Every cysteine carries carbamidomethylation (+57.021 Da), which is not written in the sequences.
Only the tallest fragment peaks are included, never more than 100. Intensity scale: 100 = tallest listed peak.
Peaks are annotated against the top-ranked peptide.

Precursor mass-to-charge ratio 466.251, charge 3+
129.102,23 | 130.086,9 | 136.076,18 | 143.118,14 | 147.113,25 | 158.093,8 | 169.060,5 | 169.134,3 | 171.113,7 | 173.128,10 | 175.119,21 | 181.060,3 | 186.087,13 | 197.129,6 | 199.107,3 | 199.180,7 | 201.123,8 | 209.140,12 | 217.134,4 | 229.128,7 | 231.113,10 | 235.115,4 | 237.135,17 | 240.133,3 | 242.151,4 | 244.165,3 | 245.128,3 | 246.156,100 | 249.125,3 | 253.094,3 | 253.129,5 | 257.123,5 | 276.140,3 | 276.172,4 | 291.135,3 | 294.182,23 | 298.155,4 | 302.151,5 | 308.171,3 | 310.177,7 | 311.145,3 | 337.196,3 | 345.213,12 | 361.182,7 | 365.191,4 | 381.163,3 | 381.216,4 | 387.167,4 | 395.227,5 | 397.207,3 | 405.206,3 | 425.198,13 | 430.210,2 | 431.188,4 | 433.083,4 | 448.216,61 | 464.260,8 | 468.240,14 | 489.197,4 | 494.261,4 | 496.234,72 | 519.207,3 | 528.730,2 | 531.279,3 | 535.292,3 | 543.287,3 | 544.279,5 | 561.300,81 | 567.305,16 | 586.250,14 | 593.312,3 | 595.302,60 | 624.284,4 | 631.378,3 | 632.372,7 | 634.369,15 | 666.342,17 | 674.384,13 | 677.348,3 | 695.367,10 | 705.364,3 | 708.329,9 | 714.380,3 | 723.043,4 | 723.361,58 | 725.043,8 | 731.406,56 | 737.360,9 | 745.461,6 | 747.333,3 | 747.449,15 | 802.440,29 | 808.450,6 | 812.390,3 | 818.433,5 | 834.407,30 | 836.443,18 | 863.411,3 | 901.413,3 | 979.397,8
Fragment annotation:
y(1) 175.119
y(2) 246.156
y(3) 361.182
y(4) 448.216
y(5) 561.300
y(6) 674.384
y(7) 731.406
y(8) 802.440
b(2) 237.135
b(4) 425.198
b(5) 496.234
b(6) 595.302
b(6)++ 298.155
b(7) 666.342
b(8) 723.361
b(9) 836.443
y(1)-NH3 158.093
y(2)-NH3 229.128
y(4)-H2O 430.210
y(4)-NH3 431.188
y(5)-H2O 543.287
y(5)-NH3 544.279
y(7)-NH3 714.380
b(9)-H2O 818.433
a(2) 209.140
a(5) 468.240
a(6) 567.305
a(8) 695.367
a(9) 808.450
internal-AV-CO 143.118
internal-AV 171.113
internal-IS-CO 173.128
internal-IS 201.123
internal-AVA 242.151
Peptide: HVGMAVAGLISDAR
Conf.: 0.99
Chemical formula: C59H101N19O18S
Backbone bonds with an ion: 11 of 13
Protein match: Proteasome subunit alpha type (g.15259, A0A1B6GTG8)
Location: 72-85
Precursor neutral mass: 1395.731 Da

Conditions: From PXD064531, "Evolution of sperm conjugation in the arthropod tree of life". Experimental condition: organism: Cuerna striata; material: spermatostyles (pooled from several males); extract: SDS-PAGE gel slice, in-gel tryptic digest; fraction: gel slice 4. Proteolysis was carried out with trypsin. Mass spectrometer used: Orbitrap Fusion Lumos.